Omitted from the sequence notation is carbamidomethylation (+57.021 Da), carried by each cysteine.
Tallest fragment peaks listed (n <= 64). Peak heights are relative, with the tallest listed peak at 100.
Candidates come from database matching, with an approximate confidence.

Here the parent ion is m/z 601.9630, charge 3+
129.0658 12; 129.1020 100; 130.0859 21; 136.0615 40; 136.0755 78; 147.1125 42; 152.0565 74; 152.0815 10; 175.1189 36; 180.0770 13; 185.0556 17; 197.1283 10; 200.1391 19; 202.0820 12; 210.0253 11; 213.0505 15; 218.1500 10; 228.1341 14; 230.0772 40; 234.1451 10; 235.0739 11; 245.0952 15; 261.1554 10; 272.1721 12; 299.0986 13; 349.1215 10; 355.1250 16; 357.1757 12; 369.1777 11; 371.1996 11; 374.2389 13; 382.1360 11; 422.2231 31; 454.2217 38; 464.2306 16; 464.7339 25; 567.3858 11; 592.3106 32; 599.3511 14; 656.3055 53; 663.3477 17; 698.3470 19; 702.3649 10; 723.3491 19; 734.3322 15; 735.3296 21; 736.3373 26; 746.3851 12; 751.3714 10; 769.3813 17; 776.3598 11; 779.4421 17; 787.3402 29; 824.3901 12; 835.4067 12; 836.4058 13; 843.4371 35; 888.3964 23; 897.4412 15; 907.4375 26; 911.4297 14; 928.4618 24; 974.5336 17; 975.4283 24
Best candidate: GSKPVGDGAQPM(+15.99)AAM(+15.99)GGLK
Confidence: 0.90
Other candidates: none
Modifications: oxidation on M12 and oxidation on M15
Molecular formula: C74H126N22O26S2
Monoisotopic mass: 1802.8655 Da
Bonds covered: 7 of 18
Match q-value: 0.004
Protein match: Non-receptor tyrosine-protein kinase TYK2 (TYK2, P29597)
Protein positions: 11-29
Observed mass: 1802.867 Da
Ions assigned: 129.1020 (y1-H2O), 130.0859 (y1-NH3), 147.1125 (y1), 374.2389 (y4), 422.2231 (y9-CH4SO^2+), 454.2217 (y9^2+), 592.3106 (y6), 599.3511 (y7-CH4SO), 663.3477 (y7), 698.3470 (b8), 735.3296 (b16-H2O^2+), 746.3851 (y8-CH4SO), 751.3714 (b9-H2O), 769.3813 (b9), 843.4371 (y9-CH4SO), 897.4412 (b10), 907.4375 (y9)

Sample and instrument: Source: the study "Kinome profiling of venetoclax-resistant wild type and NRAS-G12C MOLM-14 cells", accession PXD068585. Species: Homo sapiens. The study asks how acute myeloid leukemia cells become resistant to venetoclax and gilteritinib, with RAS pathway stimulation as the suspected cause. Kinome profiling by multiplexed kinase inhibitor bead enrichment compared MOLM-14 cells with wild type or G12C-mutant NRAS, either treatment-naive or venetoclax resistant. Experimental condition: strain: MOLM-14; material: cells; genotype: NRAS G12C; extract: multiplexed kinase inhibitor bead enrichment. Digestion of the proteins employed trypsin. Setup: Q Exactive HF, HCD.